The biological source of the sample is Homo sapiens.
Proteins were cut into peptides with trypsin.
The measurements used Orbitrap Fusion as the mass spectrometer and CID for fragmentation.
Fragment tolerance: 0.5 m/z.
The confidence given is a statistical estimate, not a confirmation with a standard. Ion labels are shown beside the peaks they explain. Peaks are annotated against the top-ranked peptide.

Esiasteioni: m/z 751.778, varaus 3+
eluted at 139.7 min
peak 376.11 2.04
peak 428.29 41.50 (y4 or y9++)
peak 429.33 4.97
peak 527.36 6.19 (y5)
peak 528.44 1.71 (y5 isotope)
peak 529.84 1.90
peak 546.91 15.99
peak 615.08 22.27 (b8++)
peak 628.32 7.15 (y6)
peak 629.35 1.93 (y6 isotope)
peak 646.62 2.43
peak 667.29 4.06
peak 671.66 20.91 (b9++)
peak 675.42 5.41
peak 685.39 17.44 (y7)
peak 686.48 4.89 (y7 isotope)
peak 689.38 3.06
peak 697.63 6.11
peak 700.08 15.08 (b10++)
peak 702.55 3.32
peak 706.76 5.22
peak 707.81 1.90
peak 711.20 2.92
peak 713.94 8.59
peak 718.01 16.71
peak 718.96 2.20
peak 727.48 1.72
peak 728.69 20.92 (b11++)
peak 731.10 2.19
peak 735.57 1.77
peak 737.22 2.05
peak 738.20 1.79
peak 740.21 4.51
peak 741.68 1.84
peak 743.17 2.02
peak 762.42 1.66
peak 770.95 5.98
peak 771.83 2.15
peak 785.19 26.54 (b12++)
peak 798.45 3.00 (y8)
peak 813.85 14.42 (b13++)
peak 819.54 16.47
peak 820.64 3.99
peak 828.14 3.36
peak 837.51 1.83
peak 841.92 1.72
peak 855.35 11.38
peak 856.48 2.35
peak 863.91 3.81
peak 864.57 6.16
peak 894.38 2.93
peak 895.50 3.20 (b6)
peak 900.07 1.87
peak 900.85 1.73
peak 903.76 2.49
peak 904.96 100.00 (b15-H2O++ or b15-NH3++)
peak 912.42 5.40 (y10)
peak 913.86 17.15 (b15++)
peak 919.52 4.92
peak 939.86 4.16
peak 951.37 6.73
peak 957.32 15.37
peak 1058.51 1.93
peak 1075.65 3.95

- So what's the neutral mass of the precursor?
  From (m/z − 1.00728) × 3 we get 2252.312 Da.

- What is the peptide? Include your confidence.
  [TMT6plex]-LPLQDVYK[Acetyl]IGGIGTVPVGR, 99%

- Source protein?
  Elongation factor 1-alpha 1 (EEF1A1, P68104), residues 248 to 266 (other genes whose proteins hold it: 2).

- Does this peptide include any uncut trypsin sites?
  None were missed.

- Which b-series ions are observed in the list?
  b6, b8, b9, b10, b11, b12, b13 and b15.

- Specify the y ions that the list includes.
  y5, y6, y7, y8 and y10.